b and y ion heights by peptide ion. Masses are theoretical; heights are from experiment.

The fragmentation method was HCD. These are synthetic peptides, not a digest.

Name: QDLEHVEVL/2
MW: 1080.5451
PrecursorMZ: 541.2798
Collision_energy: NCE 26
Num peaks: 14
132.102 100 y1
231.170 56 y2
244.093 13 b2
357.177 8 b3
361.677 6 b6²⁺
426.198 65 b7²⁺
475.733 41 b8²⁺
623.278 13 b5
722.347 17 b6
725.383 11 y6
838.467 14 y7
851.389 75 b7
950.458 33 b8
953.494 8 y8

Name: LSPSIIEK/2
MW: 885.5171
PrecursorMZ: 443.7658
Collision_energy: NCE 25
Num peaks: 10
147.113 1 y1
201.123 22 b2
298.176 2 b3
343.708 100 y6²⁺
387.224 5 y7²⁺
389.239 2 y3
502.324 2 y4
589.356 6 y5
686.408 61 y6
773.440 10 y7

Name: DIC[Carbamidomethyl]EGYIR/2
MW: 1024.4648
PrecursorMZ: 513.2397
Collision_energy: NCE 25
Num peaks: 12
175.119 5 y1
229.118 22 b2
288.203 3 y2
389.149 10 b3
399.184 66 y6²⁺
451.266 4 y3
455.726 4 y7²⁺
508.288 29 y4
518.192 2 b4
575.213 1 b5
637.330 35 y5
797.361 100 y6

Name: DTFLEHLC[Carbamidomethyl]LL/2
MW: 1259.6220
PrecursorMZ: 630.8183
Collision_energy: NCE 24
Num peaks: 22
132.102 64 y1
217.082 46 b2
245.186 88 y2
364.150 23 b3
405.217 17 y3
428.714 1 b7²⁺
449.247 3 y7²⁺
477.234 11 b4
508.729 55 b8²⁺
518.301 4 y4
522.781 33 y8²⁺
565.271 53 b9²⁺
573.305 3 y9²⁺
606.277 4 b5
655.360 12 y5
743.336 9 b6
784.402 28 y6
856.420 22 b7
897.486 37 y7
1016.451 100 b8
1044.555 39 y8
1129.535 55 b9

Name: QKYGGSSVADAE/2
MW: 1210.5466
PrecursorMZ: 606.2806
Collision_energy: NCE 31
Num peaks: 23
148.060 100 y1
219.098 98 y2
257.161 4 b2
334.124 17 y3
354.669 3 b7²⁺
404.203 10 b8²⁺
405.162 17 y4
420.224 10 b3
439.722 3 b9²⁺
477.246 3 b4
497.235 46 b10²⁺
504.230 5 y5
532.754 7 b11²⁺
534.267 2 b5
621.299 3 b6
708.331 13 b7
792.337 2 y9
807.400 17 b8
878.437 17 b9
955.400 6 y10
993.464 33 b10
1064.501 9 b11
1083.495 3 y11

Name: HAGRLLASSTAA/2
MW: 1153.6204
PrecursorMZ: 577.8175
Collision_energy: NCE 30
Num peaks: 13
161.092 32 y2
209.103 51 b2
360.219 22 b7²⁺
403.735 21 b8²⁺
447.251 51 b9²⁺
497.775 100 b10²⁺
533.294 97 b11²⁺
648.394 18 b6
719.431 17 b7
806.463 23 b8
946.532 45 y10
994.543 18 b10
1017.569 47 y11

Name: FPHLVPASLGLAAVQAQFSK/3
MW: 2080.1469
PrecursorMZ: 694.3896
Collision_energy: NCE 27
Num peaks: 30
147.113 8 y1
234.145 13 y2
381.213 24 y3
404.222 8 y7²⁺
425.235 4 b8²⁺
439.740 3 y8²⁺
475.259 5 y9²⁺
481.777 4 b9²⁺
509.272 17 y4
510.287 72 b10²⁺
566.829 60 b11²⁺
580.309 49 y5
594.340 27 b5
602.348 63 b12²⁺
637.866 44 b13²⁺
687.401 10 b14²⁺
708.367 58 y6
751.430 4 b15²⁺
786.948 7 b16²⁺
807.436 78 y7
849.462 17 b8
878.473 100 y8
949.510 74 y9
962.546 13 b9
1019.567 94 b10
1062.594 10 y10
1119.616 18 y11
1132.651 19 b11
1203.688 9 b12
1274.726 10 b13

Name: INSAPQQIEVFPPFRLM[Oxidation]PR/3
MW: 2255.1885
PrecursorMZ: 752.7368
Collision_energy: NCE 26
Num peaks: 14
228.134 14 b2
315.166 8 b3
386.203 6 b4
515.287 3 y8²⁺
588.821 2 y9²⁺
638.355 2 y10²⁺
702.876 6 y11²⁺
759.419 6 y12²⁺
823.448 6 y13²⁺
887.477 4 y14²⁺
936.003 100 y15²⁺
971.522 10 y16²⁺
1015.038 33 y17²⁺
1072.059 8 y18²⁺

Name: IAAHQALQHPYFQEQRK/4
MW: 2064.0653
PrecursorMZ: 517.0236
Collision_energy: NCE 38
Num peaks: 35
147.113 31 y1
185.128 33 b2
216.140 6 y3²⁺
280.661 4 y4²⁺
296.664 3 b6²⁺
303.214 9 y2
344.690 5 y5²⁺
365.858 5 y8³⁺
393.224 11 b4
411.544 3 y9³⁺
418.225 15 y6²⁺
431.272 42 y3
485.764 12 b9²⁺
499.756 18 y7²⁺
521.283 24 b5
534.291 8 b10²⁺
548.283 100 y8²⁺
560.315 43 y4
592.320 46 b6
603.976 16 y14³⁺
615.823 4 b11²⁺
616.812 18 y9²⁺
651.334 4 y16³⁺
680.841 4 y10²⁺
688.374 48 y5
705.404 14 b7
737.383 4 y11²⁺
772.902 15 y12²⁺
833.463 21 b8
835.442 74 y6
836.931 7 y13²⁺
970.522 6 b9
998.505 39 y7
1095.558 93 y8
1232.617 9 y9

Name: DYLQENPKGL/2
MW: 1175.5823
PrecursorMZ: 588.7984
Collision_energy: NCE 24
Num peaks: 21
132.102 5 y1
189.123 20 y2
279.098 100 b2
317.218 8 y3
392.182 38 b3
393.211 8 y7²⁺
414.271 54 y4
449.753 53 y8²⁺
494.740 2 b8²⁺
520.240 11 b4
523.251 3 b9²⁺
528.314 28 y5
531.285 5 y9²⁺
649.283 11 b5
657.357 54 y6
763.326 9 b6
785.415 70 y7
860.378 1 b7
898.499 46 y8
988.473 3 b8
1045.495 3 b9

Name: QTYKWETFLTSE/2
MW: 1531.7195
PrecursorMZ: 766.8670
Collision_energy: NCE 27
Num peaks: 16
148.060 41 y1
230.114 12 b2
235.092 100 y2
336.140 52 y3
449.224 16 y4
542.759 11 b8²⁺
596.293 8 y5
599.301 14 b9²⁺
649.824 12 b10²⁺
693.340 7 b11²⁺
836.394 6 b6
937.441 9 b7
1084.510 20 b8
1197.594 32 b9
1298.642 13 b10
1303.620 6 y10